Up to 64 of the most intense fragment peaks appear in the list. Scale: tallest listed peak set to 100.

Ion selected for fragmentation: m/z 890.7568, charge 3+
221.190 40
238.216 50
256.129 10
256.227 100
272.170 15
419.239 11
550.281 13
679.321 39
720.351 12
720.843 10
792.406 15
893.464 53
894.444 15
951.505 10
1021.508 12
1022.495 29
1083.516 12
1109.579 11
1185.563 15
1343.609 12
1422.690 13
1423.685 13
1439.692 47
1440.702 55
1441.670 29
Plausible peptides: {"GVYSSDVFDIFPGTYQTLEMFPR with an M+1 precursor": "weak", "GVYSSDVFDIFPGTYQ[Deamidated]TLEMFPR": "weak"}
The extra dalton could be deamidation or an isotope peak.
Source protein: Ceruloplasmin (CP, P00450)
Residues: 1009-1031
Protein's organism: Homo sapiens
Measured neutral mass: 2669.249 Da (M+1 peak)
What each peak is for the leading candidate:
221.190 40 unassigned
238.216 50 unassigned
256.129 10 internal PGT
256.227 100 unassigned
272.170 15 y2
419.239 11 y3
550.281 13 y4
679.321 39 y5
720.351 12 y12++
720.843 10 unassigned
792.406 15 y6
893.464 53 y7
894.444 15 unassigned
951.505 10 unassigned
1021.508 12 y8
1022.495 29 y17-NH3++
1083.516 12 unassigned
1109.579 11 unassigned
1185.563 15 unassigned
1343.609 12 unassigned
1422.690 13 unassigned
1423.685 13 unassigned
1439.692 47 y12
1440.702 55 y12 isotope
1441.670 29 unassigned

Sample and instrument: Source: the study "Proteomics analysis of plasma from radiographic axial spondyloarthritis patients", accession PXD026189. Species: Homo sapiens. Recorded for this sample: material: depleted plasma; time: baseline; treatment: none (pre-treatment); clinical group: axial spondyloarthritis, responder. Proteins were proteolysed with trypsin. Spectrometer: Q Exactive HF.